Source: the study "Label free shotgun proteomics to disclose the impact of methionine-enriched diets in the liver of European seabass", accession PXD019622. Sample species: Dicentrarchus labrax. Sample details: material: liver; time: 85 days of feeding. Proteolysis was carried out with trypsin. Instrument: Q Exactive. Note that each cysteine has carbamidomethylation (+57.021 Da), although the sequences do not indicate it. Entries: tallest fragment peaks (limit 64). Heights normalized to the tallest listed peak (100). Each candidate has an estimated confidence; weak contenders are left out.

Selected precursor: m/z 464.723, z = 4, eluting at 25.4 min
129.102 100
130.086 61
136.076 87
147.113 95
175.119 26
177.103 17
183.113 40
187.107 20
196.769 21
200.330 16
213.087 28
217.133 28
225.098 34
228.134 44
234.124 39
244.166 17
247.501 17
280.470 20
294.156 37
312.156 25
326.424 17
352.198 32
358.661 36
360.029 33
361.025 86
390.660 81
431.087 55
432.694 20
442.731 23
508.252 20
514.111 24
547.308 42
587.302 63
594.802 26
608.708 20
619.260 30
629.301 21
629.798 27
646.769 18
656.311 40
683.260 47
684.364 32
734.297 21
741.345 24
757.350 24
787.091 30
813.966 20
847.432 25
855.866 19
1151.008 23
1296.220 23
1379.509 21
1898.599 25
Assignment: LNFSHGSHEYHGETIK (prob. 99%)
Modified residues: none | Calculated mass: 1854.8649 Da | Matched intensity: 34% | Cleavages seen: 8 of 15 | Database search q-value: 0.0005 | From protein: Pyruvate kinase (pklr, A0A8C4E580) | Organism: Dicentrarchus labrax | Observed mass: 1854.863 Da
Identified fragments: y1 at 147.113 | y5 at 547.308 | y6 at 684.364 | y7 at 847.432 | y11(2+) at 629.301 | y13(2+) at 741.345 | b2 at 228.134 | b6 at 656.311 | y1-H2O at 129.102 | y1-NH3 at 130.086 | b11-NH3(2+) at 646.769 | immonium Y at 136.076 | y11(2+) 13C at 629.798